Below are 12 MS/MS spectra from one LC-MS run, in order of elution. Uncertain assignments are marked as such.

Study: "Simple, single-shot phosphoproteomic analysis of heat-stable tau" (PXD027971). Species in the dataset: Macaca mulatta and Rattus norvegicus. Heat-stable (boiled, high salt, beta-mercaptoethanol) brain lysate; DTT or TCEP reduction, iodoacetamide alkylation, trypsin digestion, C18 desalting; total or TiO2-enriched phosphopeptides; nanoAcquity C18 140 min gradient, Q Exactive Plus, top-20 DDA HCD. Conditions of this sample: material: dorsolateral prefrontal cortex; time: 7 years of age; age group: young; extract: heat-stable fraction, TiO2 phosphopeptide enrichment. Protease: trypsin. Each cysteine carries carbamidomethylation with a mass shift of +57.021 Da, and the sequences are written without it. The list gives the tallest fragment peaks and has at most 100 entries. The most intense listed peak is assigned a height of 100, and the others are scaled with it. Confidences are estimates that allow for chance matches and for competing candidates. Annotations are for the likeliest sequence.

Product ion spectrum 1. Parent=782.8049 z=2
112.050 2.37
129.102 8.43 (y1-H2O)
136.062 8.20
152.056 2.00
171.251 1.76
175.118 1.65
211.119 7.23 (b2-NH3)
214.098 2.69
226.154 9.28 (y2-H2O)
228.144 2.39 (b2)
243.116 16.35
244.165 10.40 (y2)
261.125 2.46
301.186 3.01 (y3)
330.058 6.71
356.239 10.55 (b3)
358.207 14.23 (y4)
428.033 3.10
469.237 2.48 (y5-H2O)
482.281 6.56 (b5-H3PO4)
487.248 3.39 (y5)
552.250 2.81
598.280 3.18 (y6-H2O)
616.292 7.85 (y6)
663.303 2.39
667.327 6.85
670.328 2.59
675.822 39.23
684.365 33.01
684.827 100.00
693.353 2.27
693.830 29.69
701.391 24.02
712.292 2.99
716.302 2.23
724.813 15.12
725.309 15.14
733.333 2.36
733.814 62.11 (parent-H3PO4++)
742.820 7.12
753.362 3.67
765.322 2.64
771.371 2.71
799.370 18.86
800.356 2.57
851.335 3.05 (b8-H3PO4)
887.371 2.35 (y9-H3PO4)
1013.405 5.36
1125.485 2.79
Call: ARKGS[Phospho]SS[Phospho]DEEGGPK
Certainty: 0.55
Alternative assignments: ARKGS[Phospho]S[Phospho]SDEEGGPK 0.45
The peaks do not settle the modification site.
Neutral mass: 1563.595 Da

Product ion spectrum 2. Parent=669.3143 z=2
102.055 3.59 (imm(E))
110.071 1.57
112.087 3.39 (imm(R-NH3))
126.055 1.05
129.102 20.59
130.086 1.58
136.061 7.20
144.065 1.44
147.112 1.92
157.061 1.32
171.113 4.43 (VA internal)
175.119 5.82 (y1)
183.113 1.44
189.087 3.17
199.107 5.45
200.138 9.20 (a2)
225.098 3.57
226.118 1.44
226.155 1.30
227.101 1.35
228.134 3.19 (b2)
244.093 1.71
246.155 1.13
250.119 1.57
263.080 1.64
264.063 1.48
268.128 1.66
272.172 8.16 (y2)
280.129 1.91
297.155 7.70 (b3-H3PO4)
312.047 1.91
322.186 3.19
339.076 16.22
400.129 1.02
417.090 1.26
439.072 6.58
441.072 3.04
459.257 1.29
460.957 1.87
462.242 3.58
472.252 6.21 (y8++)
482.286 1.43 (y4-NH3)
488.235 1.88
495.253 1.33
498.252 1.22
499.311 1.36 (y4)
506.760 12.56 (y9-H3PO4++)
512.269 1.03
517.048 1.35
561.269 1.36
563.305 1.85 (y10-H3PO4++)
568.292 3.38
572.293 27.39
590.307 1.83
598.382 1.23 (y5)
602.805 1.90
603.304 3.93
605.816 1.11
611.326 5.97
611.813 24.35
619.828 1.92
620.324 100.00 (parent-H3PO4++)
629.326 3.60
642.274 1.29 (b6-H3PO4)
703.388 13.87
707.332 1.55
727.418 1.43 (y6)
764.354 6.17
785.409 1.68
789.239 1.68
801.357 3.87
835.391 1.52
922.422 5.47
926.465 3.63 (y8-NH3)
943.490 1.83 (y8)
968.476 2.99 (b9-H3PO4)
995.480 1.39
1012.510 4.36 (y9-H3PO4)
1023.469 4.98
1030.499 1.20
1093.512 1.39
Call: NLS[Phospho]SEEVARPR
Certainty: 0.99
Bond coverage: 7 of 10 | Neutral mass: 1336.614 Da

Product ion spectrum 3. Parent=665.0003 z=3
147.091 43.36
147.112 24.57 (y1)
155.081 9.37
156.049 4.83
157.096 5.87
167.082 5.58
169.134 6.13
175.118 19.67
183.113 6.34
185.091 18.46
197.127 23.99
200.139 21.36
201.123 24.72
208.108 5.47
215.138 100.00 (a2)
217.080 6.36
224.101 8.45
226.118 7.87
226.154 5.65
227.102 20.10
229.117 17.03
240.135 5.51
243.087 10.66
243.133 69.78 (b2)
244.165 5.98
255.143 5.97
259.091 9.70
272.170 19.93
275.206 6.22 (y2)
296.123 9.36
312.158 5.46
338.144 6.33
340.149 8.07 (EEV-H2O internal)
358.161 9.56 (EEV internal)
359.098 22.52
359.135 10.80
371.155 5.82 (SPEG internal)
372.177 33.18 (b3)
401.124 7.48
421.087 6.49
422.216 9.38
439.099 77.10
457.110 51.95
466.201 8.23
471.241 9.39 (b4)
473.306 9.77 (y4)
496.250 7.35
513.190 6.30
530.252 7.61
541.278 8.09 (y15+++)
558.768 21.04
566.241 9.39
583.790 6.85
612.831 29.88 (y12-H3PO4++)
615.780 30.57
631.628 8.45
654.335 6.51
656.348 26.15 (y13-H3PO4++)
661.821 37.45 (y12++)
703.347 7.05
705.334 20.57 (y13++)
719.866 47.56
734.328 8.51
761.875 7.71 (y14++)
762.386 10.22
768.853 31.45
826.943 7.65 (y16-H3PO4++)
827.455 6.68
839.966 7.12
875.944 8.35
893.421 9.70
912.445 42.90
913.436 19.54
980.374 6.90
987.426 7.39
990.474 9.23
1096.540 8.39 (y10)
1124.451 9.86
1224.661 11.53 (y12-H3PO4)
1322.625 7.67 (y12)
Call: IEEVLSPEGSPSKS[Phospho]PTKK
Certainty: 0.65
Alternative assignments: IEEVLSPEGS[Phospho]PSKSPTKK 0.15; IEEVLSPEGSPS[Phospho]KSPTKK 0.15
The peaks do not settle the modification site.
Neutral mass: 1991.979 Da

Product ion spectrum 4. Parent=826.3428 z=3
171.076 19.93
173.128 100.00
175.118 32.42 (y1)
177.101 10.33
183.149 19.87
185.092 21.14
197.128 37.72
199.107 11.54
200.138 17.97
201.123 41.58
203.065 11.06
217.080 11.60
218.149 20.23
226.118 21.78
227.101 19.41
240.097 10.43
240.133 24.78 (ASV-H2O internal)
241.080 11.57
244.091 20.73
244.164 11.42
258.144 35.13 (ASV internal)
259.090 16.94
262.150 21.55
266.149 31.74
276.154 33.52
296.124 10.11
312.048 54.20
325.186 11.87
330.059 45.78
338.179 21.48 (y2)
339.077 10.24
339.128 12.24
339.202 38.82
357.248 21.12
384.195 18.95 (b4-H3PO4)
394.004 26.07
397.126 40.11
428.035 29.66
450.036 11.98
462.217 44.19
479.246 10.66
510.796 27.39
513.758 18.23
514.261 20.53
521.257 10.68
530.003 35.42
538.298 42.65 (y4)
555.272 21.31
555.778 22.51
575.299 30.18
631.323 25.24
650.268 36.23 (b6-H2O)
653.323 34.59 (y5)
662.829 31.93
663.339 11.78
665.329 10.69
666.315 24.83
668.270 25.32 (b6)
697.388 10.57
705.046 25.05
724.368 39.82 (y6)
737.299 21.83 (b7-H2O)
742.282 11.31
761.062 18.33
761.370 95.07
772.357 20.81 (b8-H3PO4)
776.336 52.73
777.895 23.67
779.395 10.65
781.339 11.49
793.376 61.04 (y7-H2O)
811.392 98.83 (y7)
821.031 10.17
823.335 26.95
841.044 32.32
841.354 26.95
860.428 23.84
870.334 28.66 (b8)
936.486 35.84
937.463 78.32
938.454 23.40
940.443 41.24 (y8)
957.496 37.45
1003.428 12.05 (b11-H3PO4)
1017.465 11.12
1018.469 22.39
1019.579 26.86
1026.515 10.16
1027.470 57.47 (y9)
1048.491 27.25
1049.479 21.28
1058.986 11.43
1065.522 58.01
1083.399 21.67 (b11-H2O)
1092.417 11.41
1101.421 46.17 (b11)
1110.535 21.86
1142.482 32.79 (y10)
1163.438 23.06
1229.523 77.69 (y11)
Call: RSS[Phospho]ASVSDSSGFSDSESADSLYR
Certainty: 0.40
Alternative assignments: RS[Phospho]SASVSDSSGFSDSESADSLYR 0.40; RSSAS[Phospho]VSDSSGFSDSESADSLYR 0.15
The peaks do not settle the modification site.
Neutral mass: 2476.007 Da

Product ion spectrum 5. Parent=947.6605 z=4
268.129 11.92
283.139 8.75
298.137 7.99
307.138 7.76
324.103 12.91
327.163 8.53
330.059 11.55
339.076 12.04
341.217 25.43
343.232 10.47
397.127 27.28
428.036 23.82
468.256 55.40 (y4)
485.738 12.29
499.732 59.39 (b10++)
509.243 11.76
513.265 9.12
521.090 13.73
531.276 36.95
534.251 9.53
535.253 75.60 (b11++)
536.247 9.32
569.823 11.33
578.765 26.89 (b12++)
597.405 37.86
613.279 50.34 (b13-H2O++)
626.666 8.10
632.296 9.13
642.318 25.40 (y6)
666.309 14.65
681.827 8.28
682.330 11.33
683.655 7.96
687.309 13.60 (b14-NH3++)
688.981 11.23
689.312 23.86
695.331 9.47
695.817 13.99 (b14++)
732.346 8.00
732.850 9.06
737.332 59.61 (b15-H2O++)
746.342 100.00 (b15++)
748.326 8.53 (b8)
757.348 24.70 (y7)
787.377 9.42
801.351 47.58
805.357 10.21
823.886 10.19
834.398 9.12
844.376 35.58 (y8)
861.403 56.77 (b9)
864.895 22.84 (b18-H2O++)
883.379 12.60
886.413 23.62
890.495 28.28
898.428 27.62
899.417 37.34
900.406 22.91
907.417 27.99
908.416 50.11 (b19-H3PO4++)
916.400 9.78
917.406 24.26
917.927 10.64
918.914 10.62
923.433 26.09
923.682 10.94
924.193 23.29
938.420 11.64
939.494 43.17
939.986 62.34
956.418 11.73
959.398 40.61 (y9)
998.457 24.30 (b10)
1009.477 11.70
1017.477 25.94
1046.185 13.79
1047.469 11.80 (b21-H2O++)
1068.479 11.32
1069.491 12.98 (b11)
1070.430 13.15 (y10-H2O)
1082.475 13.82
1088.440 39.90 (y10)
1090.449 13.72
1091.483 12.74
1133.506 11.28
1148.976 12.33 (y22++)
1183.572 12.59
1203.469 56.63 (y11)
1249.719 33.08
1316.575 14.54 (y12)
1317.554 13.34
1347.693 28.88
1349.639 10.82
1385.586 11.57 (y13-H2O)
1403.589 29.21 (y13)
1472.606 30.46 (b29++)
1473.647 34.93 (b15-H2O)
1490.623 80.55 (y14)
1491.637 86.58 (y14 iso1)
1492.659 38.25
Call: SRGEGSSSLHASSFTPGTS[Phospho]PTSVSSLDEDSDSSPSHK
Certainty: 0.40
Alternative assignments: SRGEGSSSLHASSFTPGT[Phospho]SPTSVSSLDEDSDSSPSHK 0.40; SRGEGSSSLHASSFT[Phospho]PGTSPTSVSSLDEDSDSSPSHK 0.05; SRGEGSSSLHASSFTPGTSPTS[Phospho]VSSLDEDSDSSPSHK 0.05
The peaks do not settle the modification site.
Neutral mass: 3786.613 Da

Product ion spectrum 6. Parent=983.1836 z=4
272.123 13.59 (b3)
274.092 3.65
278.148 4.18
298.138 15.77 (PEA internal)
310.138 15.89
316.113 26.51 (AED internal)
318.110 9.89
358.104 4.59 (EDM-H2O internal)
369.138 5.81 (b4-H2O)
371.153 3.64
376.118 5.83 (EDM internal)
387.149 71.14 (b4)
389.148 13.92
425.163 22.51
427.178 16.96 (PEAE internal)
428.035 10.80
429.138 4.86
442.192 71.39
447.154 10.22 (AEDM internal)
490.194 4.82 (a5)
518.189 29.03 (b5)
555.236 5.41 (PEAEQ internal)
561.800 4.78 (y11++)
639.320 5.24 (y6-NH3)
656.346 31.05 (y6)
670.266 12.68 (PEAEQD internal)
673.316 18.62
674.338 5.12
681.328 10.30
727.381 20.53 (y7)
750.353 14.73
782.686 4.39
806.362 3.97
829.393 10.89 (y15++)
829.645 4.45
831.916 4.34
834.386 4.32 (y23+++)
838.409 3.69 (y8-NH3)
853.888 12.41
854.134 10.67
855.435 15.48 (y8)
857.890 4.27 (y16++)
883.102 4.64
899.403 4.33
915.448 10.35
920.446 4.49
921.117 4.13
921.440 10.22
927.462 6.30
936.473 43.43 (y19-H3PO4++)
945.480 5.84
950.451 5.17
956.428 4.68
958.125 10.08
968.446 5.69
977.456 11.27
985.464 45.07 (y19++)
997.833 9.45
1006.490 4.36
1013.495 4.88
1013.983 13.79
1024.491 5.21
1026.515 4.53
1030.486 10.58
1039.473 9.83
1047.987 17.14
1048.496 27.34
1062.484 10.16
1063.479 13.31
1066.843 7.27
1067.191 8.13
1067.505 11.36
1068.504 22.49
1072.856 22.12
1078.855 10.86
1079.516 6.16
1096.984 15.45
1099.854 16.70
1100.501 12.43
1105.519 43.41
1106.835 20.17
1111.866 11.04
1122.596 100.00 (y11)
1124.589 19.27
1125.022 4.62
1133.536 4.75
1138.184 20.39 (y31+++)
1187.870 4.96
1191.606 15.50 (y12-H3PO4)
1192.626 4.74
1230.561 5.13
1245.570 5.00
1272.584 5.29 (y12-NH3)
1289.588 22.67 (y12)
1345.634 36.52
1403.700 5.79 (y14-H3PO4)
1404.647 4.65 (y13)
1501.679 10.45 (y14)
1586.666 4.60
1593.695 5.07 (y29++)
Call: AAEDMPEAEQDLERPPT[Phospho]PTGGRPDS[Phospho]PGLQAPAGQQR
Certainty: 0.90
Bond coverage: 15 of 35 | Neutral mass: 3928.705 Da

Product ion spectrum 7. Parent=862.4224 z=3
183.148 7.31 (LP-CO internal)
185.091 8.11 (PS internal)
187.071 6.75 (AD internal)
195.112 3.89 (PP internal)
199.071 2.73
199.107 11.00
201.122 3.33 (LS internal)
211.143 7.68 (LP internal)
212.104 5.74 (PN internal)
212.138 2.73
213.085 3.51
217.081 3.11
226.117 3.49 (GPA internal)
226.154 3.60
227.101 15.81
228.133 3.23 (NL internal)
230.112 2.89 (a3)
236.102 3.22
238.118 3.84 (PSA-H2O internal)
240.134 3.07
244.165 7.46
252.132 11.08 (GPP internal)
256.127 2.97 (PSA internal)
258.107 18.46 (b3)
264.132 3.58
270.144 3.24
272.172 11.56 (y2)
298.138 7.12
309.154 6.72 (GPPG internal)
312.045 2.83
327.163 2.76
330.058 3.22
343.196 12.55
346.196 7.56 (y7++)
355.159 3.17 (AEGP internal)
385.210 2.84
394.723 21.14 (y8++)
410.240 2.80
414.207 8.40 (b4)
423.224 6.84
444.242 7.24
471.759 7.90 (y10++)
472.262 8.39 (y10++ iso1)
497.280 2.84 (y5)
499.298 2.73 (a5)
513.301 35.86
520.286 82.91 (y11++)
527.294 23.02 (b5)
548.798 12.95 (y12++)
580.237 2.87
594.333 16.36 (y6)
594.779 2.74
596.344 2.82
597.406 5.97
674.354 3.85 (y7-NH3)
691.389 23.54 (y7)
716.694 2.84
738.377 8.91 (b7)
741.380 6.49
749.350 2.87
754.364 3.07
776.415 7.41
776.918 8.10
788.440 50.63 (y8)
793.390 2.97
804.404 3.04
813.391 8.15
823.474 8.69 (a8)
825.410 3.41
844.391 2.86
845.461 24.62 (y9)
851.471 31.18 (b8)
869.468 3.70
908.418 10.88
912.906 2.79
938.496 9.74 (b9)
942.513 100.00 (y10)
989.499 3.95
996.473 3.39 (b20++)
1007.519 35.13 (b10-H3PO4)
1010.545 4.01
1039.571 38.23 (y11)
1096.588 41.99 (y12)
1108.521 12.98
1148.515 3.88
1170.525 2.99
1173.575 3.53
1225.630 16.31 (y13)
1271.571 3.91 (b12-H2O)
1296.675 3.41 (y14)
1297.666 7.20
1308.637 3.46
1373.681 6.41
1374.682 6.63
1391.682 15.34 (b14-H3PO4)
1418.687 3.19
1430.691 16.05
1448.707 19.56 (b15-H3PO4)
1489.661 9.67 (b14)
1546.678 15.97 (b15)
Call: AADRLPNLSS[Phospho]PSAEGPPGPPPGPAPR
Certainty: 0.95
Bond coverage: 17 of 25 | Neutral mass: 2584.245 Da

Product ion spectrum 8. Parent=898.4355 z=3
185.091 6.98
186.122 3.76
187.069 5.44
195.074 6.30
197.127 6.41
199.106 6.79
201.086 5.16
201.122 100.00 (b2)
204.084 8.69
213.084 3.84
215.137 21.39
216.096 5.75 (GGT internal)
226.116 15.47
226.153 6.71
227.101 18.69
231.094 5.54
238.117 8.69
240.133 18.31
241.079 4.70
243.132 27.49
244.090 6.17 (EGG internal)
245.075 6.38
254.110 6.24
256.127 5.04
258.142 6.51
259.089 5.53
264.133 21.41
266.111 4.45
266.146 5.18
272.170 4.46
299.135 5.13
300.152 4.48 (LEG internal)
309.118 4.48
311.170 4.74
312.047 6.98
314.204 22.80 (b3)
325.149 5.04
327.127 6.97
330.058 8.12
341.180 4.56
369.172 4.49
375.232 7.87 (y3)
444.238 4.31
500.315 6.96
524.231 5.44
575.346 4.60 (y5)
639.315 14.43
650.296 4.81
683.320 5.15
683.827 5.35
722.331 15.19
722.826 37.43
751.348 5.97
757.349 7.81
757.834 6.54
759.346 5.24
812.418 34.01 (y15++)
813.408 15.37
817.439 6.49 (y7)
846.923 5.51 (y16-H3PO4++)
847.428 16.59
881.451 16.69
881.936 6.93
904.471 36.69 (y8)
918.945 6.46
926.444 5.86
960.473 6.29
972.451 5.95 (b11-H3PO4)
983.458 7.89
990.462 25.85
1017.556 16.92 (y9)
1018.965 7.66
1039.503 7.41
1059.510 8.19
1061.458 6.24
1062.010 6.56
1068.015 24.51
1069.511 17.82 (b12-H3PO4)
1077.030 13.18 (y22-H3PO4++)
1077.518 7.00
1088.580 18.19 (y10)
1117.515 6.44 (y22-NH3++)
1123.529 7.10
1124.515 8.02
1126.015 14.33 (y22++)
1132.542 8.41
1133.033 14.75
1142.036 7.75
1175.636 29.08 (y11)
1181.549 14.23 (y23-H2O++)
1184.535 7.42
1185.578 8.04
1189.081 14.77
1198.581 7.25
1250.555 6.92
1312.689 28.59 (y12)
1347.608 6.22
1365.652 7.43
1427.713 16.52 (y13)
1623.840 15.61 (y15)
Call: TVLEGGTASSS[Phospho]PVDHSALSNQSLTVR
Certainty: 0.80
Alternative assignments: TVLEGGTAS[Phospho]SSPVDHSALSNQSLTVR 0.05; TVLEGGT[Phospho]ASSSPVDHSALSNQSLTVR 0.05
The peaks do not settle the modification site.
Neutral mass: 2692.285 Da

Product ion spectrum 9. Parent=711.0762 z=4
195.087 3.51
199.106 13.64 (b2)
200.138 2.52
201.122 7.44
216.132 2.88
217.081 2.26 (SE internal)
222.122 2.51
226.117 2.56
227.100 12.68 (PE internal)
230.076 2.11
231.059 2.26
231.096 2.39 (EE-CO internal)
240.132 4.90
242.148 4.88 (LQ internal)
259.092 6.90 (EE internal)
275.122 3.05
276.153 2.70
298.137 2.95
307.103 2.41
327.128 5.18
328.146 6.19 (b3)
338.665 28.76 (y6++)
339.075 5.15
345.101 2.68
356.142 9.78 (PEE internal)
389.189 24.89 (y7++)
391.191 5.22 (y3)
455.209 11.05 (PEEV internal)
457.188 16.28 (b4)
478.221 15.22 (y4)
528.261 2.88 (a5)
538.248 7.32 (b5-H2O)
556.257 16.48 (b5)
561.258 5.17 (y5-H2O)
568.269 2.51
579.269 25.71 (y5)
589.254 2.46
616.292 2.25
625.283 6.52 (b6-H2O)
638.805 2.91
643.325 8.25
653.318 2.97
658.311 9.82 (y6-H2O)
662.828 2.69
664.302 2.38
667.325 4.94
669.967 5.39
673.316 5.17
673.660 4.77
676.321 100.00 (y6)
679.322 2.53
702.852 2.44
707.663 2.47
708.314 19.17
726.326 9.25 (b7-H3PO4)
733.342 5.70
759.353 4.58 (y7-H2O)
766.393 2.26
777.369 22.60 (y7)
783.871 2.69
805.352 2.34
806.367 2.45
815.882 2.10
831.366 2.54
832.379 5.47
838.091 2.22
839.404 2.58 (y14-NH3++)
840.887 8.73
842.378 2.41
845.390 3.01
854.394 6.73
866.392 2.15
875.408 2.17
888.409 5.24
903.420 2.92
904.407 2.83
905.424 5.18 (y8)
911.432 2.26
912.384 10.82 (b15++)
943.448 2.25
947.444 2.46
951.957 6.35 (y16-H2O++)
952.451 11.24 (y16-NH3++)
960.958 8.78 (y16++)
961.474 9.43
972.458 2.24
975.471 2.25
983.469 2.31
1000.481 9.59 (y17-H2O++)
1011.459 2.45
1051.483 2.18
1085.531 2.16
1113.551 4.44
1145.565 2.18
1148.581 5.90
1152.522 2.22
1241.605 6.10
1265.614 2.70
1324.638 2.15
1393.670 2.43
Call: TPEEVST[Phospho]PPEEDRLYLQTPTSSER
Certainty: 0.65
Alternative assignments: TPEEVS[Phospho]TPPEEDRLYLQTPTSSER 0.30
The peaks do not settle the modification site.
Neutral mass: 2840.276 Da

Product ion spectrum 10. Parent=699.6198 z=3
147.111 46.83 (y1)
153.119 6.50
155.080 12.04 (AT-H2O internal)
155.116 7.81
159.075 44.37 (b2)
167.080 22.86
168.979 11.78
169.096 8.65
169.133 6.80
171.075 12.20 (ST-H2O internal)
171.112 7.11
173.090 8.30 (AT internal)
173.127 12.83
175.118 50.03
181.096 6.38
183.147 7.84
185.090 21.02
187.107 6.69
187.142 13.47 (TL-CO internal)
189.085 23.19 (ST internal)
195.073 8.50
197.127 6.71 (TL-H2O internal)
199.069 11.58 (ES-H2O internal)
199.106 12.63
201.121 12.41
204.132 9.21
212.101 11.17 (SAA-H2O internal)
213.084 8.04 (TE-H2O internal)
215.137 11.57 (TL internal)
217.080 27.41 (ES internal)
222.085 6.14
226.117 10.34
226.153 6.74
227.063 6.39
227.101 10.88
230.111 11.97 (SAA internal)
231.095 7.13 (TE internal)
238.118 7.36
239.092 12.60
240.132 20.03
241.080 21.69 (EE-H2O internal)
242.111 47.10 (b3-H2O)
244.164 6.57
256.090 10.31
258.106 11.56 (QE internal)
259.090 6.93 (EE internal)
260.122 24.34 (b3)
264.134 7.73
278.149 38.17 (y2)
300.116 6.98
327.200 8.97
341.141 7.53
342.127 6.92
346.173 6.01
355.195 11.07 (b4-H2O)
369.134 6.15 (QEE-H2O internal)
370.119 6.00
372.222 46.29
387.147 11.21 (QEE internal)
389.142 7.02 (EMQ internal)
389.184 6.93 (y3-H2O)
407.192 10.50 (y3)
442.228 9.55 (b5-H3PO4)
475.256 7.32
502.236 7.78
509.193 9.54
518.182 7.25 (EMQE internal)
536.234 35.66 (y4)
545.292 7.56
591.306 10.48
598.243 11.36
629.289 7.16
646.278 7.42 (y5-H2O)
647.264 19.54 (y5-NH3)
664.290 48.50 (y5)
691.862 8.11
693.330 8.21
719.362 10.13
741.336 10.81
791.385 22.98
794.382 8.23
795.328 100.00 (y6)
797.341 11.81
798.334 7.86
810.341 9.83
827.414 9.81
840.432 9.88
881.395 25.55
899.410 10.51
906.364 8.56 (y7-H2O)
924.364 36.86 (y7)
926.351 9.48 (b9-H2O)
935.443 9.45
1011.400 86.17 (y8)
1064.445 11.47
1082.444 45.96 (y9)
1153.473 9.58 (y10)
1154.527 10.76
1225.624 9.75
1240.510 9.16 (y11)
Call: SATLS[Phospho]STESAASEMQEEMK
Certainty: 0.40
Alternative assignments: SATLSS[Phospho]TESAASEMQEEMK 0.35; SATLSST[Phospho]ESAASEMQEEMK 0.20
The peaks do not settle the modification site.
Neutral mass: 2095.838 Da

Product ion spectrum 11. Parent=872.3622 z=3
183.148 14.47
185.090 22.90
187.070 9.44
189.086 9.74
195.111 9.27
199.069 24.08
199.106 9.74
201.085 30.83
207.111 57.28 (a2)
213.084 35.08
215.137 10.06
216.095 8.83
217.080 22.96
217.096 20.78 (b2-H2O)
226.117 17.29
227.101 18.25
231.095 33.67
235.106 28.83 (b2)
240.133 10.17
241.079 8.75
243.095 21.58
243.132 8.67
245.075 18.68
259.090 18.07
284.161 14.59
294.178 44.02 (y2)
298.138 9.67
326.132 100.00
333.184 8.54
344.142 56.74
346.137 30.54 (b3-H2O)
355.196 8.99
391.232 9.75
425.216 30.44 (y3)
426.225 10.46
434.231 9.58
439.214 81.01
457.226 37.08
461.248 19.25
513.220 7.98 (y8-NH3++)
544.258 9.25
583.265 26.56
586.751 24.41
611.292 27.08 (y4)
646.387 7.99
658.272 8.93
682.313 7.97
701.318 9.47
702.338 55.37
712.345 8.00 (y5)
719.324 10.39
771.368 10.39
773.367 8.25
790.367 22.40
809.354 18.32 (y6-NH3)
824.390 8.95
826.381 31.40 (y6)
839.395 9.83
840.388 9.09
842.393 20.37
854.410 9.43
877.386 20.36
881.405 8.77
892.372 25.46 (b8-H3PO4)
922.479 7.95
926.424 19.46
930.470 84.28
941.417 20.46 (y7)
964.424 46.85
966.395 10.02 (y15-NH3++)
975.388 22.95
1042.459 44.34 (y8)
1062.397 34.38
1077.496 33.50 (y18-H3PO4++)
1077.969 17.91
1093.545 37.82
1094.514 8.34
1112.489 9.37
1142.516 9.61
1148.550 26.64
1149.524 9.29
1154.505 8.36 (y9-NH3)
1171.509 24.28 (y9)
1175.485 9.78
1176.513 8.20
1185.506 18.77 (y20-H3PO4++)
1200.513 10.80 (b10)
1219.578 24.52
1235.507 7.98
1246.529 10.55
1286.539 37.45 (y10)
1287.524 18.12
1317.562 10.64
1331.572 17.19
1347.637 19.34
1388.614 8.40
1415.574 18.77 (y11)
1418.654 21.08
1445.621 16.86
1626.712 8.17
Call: FSESESRS[Phospho]PLEDETDNTWMFK
Certainty: 0.75
Alternative assignments: FSESES[Phospho]RSPLEDETDNTWMFK 0.15; FSES[Phospho]ESRSPLEDETDNTWMFK 0.10
The peaks do not settle the modification site.
Neutral mass: 2614.065 Da

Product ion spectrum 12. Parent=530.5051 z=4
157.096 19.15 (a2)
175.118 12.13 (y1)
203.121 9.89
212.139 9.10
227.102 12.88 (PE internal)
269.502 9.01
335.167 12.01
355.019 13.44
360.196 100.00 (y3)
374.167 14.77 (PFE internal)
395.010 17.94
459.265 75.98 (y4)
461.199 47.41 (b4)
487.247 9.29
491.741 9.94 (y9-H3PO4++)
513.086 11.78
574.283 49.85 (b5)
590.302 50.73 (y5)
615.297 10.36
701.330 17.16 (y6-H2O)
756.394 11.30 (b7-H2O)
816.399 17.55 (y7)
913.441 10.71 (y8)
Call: SPFEIISPPAS[Phospho]PPEMVGQR
Certainty: 0.65
Alternative assignments: SPFEIIS[Phospho]PPASPPEMVGQR 0.35
The peaks do not settle the modification site.
Neutral mass: 2117.991 Da